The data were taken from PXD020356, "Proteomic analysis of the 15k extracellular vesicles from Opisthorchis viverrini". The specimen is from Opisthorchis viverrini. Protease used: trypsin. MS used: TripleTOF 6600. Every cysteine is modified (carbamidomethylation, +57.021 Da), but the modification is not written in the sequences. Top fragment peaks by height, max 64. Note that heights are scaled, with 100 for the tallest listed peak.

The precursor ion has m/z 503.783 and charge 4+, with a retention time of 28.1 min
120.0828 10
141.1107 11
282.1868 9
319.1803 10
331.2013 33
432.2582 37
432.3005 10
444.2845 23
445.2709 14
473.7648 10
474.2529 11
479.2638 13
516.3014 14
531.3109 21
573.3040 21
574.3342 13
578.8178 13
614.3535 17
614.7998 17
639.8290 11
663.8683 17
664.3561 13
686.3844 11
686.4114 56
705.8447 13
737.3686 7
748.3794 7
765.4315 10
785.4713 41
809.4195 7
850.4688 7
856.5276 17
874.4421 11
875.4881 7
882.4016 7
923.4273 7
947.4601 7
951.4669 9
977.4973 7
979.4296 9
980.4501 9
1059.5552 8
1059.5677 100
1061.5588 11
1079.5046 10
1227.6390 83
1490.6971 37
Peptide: HLIDAHTSALPAVLEIPSK
Estimated confidence: 90%
Mods: none
Formula: C91H150N24O27
Theoretical neutral mass: 2011.1102 Da
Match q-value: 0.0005
Protein: V-type proton ATPase subunit F (X801_02707, A0A1S8X3X1)
Position in protein: 79-97
Protein's organism: Opisthorchis viverrini
Residues the ladder does not order: H1-D4, A5-L10, L14-E15, P17-K19
Interpreted peaks: 331.20 [y3], 444.28 [y4], 686.41 [y6], 785.47 [y7], 856.53 [y8], 479.26 [b4], 1059.56 [b10], 578.82 [b11²⁺], 1227.64 [b12], 663.87 [b13²⁺]